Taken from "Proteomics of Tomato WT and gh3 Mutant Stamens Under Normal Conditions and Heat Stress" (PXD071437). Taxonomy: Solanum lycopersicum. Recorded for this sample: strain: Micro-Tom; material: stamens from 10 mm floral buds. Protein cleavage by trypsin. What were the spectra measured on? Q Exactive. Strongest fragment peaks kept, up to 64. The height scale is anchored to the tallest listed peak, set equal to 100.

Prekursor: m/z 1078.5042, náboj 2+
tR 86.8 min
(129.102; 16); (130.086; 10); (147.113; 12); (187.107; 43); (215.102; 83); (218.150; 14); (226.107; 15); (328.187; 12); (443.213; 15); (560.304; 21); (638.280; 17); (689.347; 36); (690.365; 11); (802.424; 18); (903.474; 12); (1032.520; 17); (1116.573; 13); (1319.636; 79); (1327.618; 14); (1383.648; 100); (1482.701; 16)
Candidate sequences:
* DVLDGSSVGFM[Oxidation]ETLENDLAK, secure
Formula: C91H146N22O36S | Mass error: -2.4 ppm | Share of listed intensity explained: 74% | Bonds covered: 12 of 19 | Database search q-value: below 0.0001 | Taxon: Solanum lycopersicum | Measured neutral mass: 2154.994 Da | Order not shown by the fragments: D1-V2, G5-S7, G9-M11, N16-L18
Identified fragments: 147.113: y1; 218.150: y2; 560.304: y5; 689.347: y6; 802.424: y7; 903.474: y8; 1032.520: y9; 1383.648: y12; 1482.701: y13; 215.102: b2; 328.187: b3; 443.213: b4; 129.102: y1-H2O; 130.086: y1-NH3; 187.107: a2